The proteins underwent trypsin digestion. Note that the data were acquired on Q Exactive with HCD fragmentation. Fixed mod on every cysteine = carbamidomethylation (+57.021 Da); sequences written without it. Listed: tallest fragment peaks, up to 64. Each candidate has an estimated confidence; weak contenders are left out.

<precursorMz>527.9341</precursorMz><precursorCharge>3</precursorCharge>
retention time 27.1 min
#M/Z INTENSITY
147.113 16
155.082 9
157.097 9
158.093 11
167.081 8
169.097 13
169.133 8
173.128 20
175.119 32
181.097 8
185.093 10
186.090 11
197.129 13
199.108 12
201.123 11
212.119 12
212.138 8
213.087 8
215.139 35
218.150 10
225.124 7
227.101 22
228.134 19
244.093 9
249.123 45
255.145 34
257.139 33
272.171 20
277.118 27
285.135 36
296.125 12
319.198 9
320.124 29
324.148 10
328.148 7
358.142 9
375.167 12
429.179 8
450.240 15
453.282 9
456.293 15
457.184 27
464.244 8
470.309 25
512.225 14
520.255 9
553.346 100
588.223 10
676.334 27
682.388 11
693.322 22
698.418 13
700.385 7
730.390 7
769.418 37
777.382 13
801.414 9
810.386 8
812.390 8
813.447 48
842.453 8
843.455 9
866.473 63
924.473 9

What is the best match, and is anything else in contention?
1. HFGDMKPSEPALPR: 99%

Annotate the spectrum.
553.346 [y5], 866.473 [y8], 769.418 [y7], 285.135 [b2], 255.145 [y2-NH3], 257.139 [a2], 175.119 [y1], 320.124 [int(FGD)], 457.184 [b4], 272.171 [y2], 456.293 [y4], 375.167 [int(DMK)], 682.388 [y6], 158.093 [y1-NH3], 588.223 [b5], 324.148 [b3-H2O]

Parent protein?
Mitochondrial-processing peptidase subunit alpha (MMYC01_204737, A0A175W653), residues 263 to 276.

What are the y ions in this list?
y1, y2, y4, y5, y6, y7 and y8.

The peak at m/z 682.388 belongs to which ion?
For m/z 682.388, the assignment is y6: the last 6 residues (EPALPR), charge 1+.

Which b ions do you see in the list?
b2, b4 and b5.